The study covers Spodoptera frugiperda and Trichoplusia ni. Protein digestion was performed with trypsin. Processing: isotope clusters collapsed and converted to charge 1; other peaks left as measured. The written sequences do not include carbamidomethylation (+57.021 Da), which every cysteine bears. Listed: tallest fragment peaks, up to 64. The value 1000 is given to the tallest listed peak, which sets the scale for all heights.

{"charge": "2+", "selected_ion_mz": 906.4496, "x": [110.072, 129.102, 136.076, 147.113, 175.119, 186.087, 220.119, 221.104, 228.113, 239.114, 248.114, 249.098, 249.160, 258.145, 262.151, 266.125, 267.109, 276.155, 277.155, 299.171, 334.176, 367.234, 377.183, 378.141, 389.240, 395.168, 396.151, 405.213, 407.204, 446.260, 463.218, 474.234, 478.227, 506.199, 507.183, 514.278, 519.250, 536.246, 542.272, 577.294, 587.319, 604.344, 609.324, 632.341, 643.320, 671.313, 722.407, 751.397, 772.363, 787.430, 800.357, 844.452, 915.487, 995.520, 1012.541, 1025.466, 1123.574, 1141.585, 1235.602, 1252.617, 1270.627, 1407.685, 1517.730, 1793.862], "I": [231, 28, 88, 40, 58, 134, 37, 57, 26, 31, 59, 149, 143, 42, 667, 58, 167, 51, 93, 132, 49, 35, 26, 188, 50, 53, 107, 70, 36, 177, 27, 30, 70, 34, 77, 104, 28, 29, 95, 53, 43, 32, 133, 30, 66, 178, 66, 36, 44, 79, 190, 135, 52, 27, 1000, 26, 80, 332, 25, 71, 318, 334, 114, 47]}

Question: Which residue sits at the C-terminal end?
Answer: Arginine (R)

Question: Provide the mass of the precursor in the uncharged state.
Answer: The value is 1810.885 Da, the product of (m/z − 1.00728) and 2.

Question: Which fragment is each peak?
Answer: 110.072 immonium H | 136.076 immonium Y | 175.119 y1 | 239.114 int(HE-CO) | 249.098 int(HE-H2O) | 249.160 a2 | 262.151 y2 | 266.125 int(QH) | 267.109 int(HE) | 277.155 b2 | 367.234 int(GPIV) | 378.141 int(HEE-H2O) | 395.168 int(QHE) | 396.151 int(HEE) | 405.213 b3 | 478.227 y4 | 514.278 a4 | 542.272 b4 | 577.294 y5 | 643.320 a5 | 671.313 b5 | 772.363 a6 | 787.430 y7 | 800.357 b6 | 844.452 y8 | 915.487 y9 | 995.520 y10-NH3 | 1012.541 y10 | 1025.466 b9 | 1123.574 y11-H2O | 1141.585 y11 | 1235.602 b11 | 1252.617 y12-H2O | 1270.627 y12 | 1407.685 y13 | 1517.730 y14-H2O

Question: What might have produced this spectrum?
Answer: YLQHEEPAGPIVTDSR
Chance of being right: 0.99
Competing matches: none

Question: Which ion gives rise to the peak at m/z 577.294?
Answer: The peak at m/z 577.294 is assigned to y5, which represents the last 5 residues (VTDSR), charge 1+.

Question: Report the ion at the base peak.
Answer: The annotation at m/z 1012.541 is y10, which stands for the last 10 residues (PAGPIVTDSR), charge 1+.